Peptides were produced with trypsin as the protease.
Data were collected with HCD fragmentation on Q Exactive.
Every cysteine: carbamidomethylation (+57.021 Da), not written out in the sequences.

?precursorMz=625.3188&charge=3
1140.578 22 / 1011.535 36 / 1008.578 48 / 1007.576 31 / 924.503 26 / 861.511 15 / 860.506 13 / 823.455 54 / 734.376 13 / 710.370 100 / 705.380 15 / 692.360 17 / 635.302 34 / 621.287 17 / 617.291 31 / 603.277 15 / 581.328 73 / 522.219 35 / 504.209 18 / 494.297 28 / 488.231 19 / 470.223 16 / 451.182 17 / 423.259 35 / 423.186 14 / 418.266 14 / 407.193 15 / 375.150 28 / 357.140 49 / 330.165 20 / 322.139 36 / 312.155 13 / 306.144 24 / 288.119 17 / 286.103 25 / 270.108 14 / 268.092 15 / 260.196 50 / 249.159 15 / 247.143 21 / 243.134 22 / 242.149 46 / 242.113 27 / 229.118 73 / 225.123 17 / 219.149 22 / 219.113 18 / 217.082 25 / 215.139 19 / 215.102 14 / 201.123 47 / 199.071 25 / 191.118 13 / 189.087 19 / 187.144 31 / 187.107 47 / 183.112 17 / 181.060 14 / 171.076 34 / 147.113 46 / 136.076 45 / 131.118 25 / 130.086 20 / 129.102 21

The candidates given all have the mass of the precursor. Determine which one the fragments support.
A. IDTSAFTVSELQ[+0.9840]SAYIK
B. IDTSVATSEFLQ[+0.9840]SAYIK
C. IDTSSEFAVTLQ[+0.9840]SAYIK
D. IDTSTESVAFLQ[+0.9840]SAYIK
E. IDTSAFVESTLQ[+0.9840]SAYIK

E = IDTSAFVESTLQ[+0.9840]SAYIK. Matching b and y ions: 11 for A, 9 for B, 10 for C, 9 for D and 15 for E.

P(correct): 99%
Peak identities:
  710.370 y6+
  581.328 y5+
  229.118 b2+
  823.455 y7+
  260.196 y2+
  201.123 a2+
  147.113 y1+
  136.076 immonium Y
  1011.535 y9+
  322.139 internal SAY
  423.259 y3+
  635.302 b6+
  171.076 internal TS-H2O
  187.144 internal TL-CO
  617.291 b6-H2O+
  375.150 internal DTSA
  494.297 y4+
  924.503 y8+
  217.082 internal DT
  199.071 internal DT-H2O
  306.144 internal SAF
  219.149 internal FV-CO
  243.134 internal LQ[+0.9840]
  1140.578 y10+
  129.102 y1-H2O+
  247.143 internal FV
  130.086 y1-NH3+
  330.165 b3+
  215.139 internal TL
  189.087 internal TS
  488.231 b5+
  219.113 internal AF
  692.360 y6-H2O+
  451.182 internal Q[+0.9840]SAY
  288.119 internal Q[+0.9840]SA
  470.223 b5-H2O+
  407.193 internal TSAF
  270.108 internal Q[+0.9840]SA-H2O
  312.155 b3-H2O+
  734.376 b7+
  191.118 internal AF-CO